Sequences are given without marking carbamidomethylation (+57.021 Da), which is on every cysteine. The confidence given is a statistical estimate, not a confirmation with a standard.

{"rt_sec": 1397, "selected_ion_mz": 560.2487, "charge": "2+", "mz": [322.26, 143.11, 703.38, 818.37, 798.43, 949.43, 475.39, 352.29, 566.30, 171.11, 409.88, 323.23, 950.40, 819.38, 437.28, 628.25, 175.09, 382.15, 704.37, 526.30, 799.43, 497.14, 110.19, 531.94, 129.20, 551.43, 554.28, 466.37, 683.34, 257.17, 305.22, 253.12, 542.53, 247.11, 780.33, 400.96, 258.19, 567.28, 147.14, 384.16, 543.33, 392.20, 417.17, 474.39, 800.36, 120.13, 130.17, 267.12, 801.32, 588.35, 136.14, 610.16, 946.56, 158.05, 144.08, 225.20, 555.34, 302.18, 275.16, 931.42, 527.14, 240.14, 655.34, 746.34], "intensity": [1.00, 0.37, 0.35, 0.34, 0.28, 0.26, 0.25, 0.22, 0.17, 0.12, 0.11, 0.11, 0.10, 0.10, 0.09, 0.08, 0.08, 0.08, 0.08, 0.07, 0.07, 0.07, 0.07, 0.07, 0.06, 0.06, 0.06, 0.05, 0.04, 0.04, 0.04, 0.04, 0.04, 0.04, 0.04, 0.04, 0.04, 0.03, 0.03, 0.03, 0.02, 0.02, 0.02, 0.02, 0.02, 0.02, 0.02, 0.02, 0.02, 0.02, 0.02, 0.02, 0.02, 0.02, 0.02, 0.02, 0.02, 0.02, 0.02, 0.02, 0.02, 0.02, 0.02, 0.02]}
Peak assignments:
110.19: immonium H
120.13: immonium F
143.11: a2
171.11: b2
175.09: y1
302.18: b3
305.22: y2-NH3
322.26: y2
352.29: y5++
409.88: y6++
417.17: b4
437.28: y3
475.39: y7++
526.30: a5
531.94: y8++
551.43: parent-H2O++
554.28: b5
555.34: b5 isotope
566.30: y4
567.28: y4 isotope
683.34: b6
703.38: y5
704.37: y5 isotope
780.33: b7-H2O
798.43: b7
799.43: b7 isotope
818.37: y6
819.38: y6 isotope
931.42: y7-H2O
949.43: y7
950.40: y7 isotope
Proposed sequence: GLMDHEDFR [99%]
Chemical formula: C47H70N14O16S
Share of listed intensity explained: 80%
Cleavage: one end was not made by the enzyme

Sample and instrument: Species of origin: Homo sapiens. Conditions of this sample: material: skeletal muscle biopsy; clinical group: healthy (no neuromuscular disorder); extract: whole tissue protein lysate, tryptic digest. The protein sample was treated with trypsin for digestion. The instrument in this experiment was Orbitrap Fusion Lumos; ions were fragmented by HCD. MS2 resolution: low (0.5 m/z tolerance).